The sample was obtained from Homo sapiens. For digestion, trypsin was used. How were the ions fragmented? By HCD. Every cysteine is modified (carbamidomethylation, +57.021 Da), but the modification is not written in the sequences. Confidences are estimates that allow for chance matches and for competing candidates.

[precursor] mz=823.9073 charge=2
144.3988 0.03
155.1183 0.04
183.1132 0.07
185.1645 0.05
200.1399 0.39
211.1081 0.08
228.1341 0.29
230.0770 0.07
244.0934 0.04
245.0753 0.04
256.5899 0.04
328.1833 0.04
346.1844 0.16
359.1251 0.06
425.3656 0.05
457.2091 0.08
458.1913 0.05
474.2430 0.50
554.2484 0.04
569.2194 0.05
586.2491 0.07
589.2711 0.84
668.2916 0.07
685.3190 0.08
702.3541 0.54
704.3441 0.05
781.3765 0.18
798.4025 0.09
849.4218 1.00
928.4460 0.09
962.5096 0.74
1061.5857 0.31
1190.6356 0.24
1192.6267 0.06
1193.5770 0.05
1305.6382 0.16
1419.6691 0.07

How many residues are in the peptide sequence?
Residues: 14.

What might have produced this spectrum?
1. NLNDQ[+0.9840]VLFIDQGNR, confident, 98%

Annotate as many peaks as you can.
{"y7": 849.4218, "y5": 589.2711, "y8": 962.5096, "y6": 702.3541, "y4": 474.2430, "a2": 200.1399, "y9": 1061.5857, "b2": 228.1341, "y10": 1190.6356, "b7-NH3": 781.3765, "y3": 346.1844, "y11": 1305.6382, "b7": 798.4025, "b8-NH3": 928.4460, "b4": 457.2091, "b6": 685.3190, "b2-NH3": 211.1081, "b6-NH3": 668.2916, "int ND": 230.0770, "b5": 586.2491, "b5-NH3": 569.2194, "int NDQ[+0.9840]V": 458.1913, "int DQ[+0.9840]": 245.0753, "int DQ": 244.0934}